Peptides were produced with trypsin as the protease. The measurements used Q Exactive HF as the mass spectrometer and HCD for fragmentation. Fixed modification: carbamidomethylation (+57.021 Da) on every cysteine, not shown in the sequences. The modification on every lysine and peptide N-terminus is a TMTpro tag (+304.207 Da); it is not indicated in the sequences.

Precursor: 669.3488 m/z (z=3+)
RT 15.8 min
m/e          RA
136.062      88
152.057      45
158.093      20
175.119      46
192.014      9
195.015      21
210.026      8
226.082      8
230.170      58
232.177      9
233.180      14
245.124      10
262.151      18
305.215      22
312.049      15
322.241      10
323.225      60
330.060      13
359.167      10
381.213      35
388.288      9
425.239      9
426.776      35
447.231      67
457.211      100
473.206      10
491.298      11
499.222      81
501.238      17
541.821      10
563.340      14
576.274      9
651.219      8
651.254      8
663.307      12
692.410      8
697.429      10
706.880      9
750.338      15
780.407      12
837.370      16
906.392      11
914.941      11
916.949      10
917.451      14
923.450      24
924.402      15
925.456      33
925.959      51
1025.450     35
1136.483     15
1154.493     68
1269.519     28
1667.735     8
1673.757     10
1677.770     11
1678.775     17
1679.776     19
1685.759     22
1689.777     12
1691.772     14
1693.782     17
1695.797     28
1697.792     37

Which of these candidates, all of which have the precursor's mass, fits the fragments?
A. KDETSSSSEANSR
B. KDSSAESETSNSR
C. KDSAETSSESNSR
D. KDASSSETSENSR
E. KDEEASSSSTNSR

A, sequence KDETSSSSEANSR. For the b and y ions, the match counts are 15 for A, 5 for B, 5 for C, 5 for D and 7 for E.

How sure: 0.99
Annotation:
y11: 1154.493
y4: 447.231
y1: 175.119
y10: 1025.450
b2 2+: 426.776
y12: 1269.519
tag ion: 305.215
y1-NH3: 158.093
y2: 262.151
y8: 837.370
y9: 924.402
y11-H2O: 1136.483
y7: 750.338
b9 2+: 780.407
y6: 663.307
b3 2+: 491.298
y9-H2O: 906.392
b4 2+: 541.821
y3-NH3: 359.167
y2-NH3: 245.124
y5: 576.274
b8-H2O 2+: 706.880